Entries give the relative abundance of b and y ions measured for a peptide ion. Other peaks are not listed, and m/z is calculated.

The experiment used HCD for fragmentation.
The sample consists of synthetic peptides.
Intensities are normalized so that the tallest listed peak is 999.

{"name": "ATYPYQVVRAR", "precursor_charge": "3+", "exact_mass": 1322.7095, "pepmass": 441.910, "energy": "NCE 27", "mz_values": [173.092,175.119,364.730,446.262,494.788,576.320,626.844], "intensity_values": [50,20,10,80,999,450,70], "assignment": ["b2","y1","y6(2+)","y7(2+)","y8(2+)","y9(2+)","y10(2+)"]}

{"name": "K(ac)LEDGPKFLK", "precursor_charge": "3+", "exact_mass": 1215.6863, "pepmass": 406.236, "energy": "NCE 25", "mz_values": [147.113,260.197,284.197,316.710,345.221,402.734,405.721,407.265,413.239,467.256,479.256,523.798,528.266,535.360,535.798,585.288,632.413,689.434,804.461,810.436,933.504,957.504], "intensity_values": [210,30,200,50,999,210,40,60,90,759,150,909,190,30,60,30,20,50,80,50,20,50], "assignment": ["y1","y2","b2","y5(2+)","y6(2+)","y7(2+)","b7(2+)","y3","b3","y8(2+)","b8(2+)","y9(2+)","b4","y4","b9(2+)","b5","y5","y6","y7","b7","y8","b8"]}

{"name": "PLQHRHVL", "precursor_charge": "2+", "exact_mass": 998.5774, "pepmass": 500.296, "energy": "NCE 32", "mz_values": [211.144,339.203,385.214,395.228,434.749,451.770,524.330,632.363,661.389,769.422,789.448,902.532], "intensity_values": [400,260,799,230,609,400,210,350,659,350,999,430], "assignment": ["b2","b3","b6(2+)","y6(2+)","b7(2+)","y7(2+)","y4","b5","y5","b6","y6","y7"]}

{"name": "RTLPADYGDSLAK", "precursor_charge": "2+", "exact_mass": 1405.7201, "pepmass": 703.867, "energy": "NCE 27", "mz_values": [147.113,218.150,331.234,371.240,409.214,418.266,495.238,533.293,538.754,539.330,590.314,595.296,630.815,654.357,753.378,817.420,868.405,874.442,989.469,1036.495,1076.501,1189.585,1260.622], "intensity_values": [400,559,100,180,20,659,80,20,200,30,80,40,70,999,779,120,30,70,739,150,400,460,579], "assignment": ["y1","y2","y3","b3","b7(2+)","y4","b9(2+)","y5","b10(2+)","b5","y6","b11(2+)","b12(2+)","b6","y7","b7","y8","b8","b9","y10","b10","b11","b12"]}

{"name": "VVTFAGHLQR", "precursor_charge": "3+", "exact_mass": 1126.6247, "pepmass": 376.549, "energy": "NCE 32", "mz_values": [175.119,199.144,277.164,303.178,305.675,341.193,414.727,416.262,465.251,553.320,610.342,681.379,828.448,929.495], "intensity_values": [210,150,210,130,210,280,170,300,60,140,569,999,190,40], "assignment": ["y1","b2","y4(2+)","y2","y5(2+)","y6(2+)","y7(2+)","y3","y8(2+)","y4","y5","y6","y7","y8"]}

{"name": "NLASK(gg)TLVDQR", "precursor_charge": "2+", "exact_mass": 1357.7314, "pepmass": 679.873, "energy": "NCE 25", "mz_values": [175.119,228.134,299.171,303.178,386.203,418.204,487.275,517.273,530.791,566.309,622.852,628.341,630.357,729.389,731.405,842.473,941.541,973.543,1056.568,1060.575,1131.612,1184.627], "intensity_values": [110,769,430,919,120,639,90,390,330,999,659,220,340,130,709,120,240,250,230,769,679,40], "assignment": ["y1","b2","b3","y2","b4","y3","y7(2+)","y4","y8(2+)","y9(2+)","y10(2+)","b5","y5","b6","y6","b7","b8","y7","b9","y8","y9","b10"]}

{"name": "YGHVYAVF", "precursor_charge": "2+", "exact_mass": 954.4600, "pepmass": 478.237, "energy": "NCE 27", "mz_values": [166.086,265.155,336.192,346.164,358.151,457.219,620.283,691.320,790.388], "intensity_values": [999,90,40,30,90,120,80,659,330], "assignment": ["y1","y2","y3","b6(2+)","b3","b4","b5","b6","b7"]}